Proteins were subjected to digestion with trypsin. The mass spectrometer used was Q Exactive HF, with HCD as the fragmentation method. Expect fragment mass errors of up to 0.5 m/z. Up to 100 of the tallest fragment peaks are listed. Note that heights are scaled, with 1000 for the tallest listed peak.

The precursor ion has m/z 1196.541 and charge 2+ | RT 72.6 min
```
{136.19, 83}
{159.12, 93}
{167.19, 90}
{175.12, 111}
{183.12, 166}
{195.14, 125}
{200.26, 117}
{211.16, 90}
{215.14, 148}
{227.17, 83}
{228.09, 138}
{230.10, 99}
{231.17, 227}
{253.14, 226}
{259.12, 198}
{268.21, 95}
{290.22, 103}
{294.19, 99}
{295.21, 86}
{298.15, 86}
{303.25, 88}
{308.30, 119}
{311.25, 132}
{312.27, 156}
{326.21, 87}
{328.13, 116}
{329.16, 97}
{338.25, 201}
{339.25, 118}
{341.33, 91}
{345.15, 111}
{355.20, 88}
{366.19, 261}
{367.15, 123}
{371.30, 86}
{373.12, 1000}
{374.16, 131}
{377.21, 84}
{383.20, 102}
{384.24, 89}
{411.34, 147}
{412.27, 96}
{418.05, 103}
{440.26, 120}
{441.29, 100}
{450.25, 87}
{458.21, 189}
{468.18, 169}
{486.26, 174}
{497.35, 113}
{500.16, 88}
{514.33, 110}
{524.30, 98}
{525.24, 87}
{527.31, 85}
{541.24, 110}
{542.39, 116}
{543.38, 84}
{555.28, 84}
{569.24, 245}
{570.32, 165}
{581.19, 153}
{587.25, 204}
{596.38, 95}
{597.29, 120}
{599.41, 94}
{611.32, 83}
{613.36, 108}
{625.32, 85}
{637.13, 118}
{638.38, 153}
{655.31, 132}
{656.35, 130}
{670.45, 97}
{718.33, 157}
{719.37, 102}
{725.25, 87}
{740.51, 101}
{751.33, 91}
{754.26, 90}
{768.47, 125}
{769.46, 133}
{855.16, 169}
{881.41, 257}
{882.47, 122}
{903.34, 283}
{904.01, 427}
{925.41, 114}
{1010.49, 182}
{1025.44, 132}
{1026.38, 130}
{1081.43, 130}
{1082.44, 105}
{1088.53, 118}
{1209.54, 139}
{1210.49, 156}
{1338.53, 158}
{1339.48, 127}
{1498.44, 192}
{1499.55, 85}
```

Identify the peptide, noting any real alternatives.
(-17.03)-QFNLTPPIC(+57.02)EQAEYHMFQR, probability 0.99

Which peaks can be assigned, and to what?
175.12 y1
303.25 y2
450.25 y3
581.19 y4
718.33 y5
881.41 y6
1081.43 y8
1209.54 y9
1338.53 y10
903.34 y14²⁺
259.12 b2
373.12 b3
486.26 b4
587.25 b5
355.20 b3-H2O
468.18 b4-H2O
569.24 b5-H2O
231.17 a2
345.15 a3
458.21 a4
1010.49 y7 or y16²⁺
136.19 Imm-Y
374.16 b3 isotope
882.47 y6 isotope
1082.44 y8 isotope
1339.48 y10 isotope

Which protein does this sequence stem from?
Voltage-gated potassium channel subunit beta-2 (KCNAB2, Q13303), residues 204 to 222.

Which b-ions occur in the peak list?
b2, b3, b4 and b5.

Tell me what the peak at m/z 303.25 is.
m/z 303.25 is assigned as y2, that is, the last 2 residues (QR), charge 1+.